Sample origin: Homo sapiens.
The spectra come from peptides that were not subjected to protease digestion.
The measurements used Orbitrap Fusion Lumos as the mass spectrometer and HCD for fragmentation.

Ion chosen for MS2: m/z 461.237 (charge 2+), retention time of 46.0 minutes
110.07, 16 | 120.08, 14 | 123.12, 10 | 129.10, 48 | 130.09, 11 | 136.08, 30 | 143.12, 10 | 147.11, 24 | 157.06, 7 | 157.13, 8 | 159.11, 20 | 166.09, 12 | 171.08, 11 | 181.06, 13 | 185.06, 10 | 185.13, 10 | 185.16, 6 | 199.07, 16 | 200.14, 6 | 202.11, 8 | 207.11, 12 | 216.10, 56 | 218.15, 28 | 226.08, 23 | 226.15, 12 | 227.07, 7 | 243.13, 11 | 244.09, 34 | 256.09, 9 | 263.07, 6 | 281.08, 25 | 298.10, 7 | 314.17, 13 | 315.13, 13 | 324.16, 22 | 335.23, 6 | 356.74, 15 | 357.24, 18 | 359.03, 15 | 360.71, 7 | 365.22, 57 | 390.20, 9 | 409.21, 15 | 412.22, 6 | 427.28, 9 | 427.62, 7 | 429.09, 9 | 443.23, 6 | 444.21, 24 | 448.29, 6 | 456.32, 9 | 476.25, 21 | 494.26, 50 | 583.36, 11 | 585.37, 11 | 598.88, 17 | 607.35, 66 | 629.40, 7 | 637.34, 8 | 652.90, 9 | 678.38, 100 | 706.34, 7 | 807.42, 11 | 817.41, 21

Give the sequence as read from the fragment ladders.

Neutral precursor mass: 920.459 Da, from m/z 461.237 at charge 2+.

From the C-terminus, the y series, with water plus one proton (19.018) as its origin:
y1 147.11: +128.09 = K
y2 218.15: +71.04 = A
y3 365.22: +147.07 = F
y4 494.26: +129.04 = E
y5 607.35: +113.09 = L/I
y6 678.38: +71.03 = A
y7 807.42: +129.04 = E
End of the y ladder to MH+: 114.05 = N

b series (read from the N-terminus; start 1.007, a proton):
b2 244.09: +243.08 = possibly D + Q, or E + N, or G + W (order not shown)
b3 315.13: +71.04 = A

Matched peptide: NEALEFAK. Calculated mass: 920.460 Da. The steps do not tell L from I, so the letters chosen there are not shown by the ladders.

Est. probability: 99%
Identified fragments: 120.08 -> imm. F | 129.10 -> y1-H2O | 130.09 -> y1-NH3 | 147.11 -> y1 | 157.13 -> int. AL-CO | 185.13 -> int. AL | 200.14 -> y2-H2O | 216.10 -> a2 | 218.15 -> y2 | 226.08 -> b2-H2O | 227.07 -> b2-NH3 | 243.13 -> int. LE | 244.09 -> b2 | 298.10 -> b3-NH3 | 314.17 -> int. EAL | 315.13 -> b3 | 365.22 -> y3 | 390.20 -> int. LEF | 476.25 -> y4-H2O | 494.26 -> y4 | 607.35 -> y5 | 678.38 -> y6 | 807.42 -> y7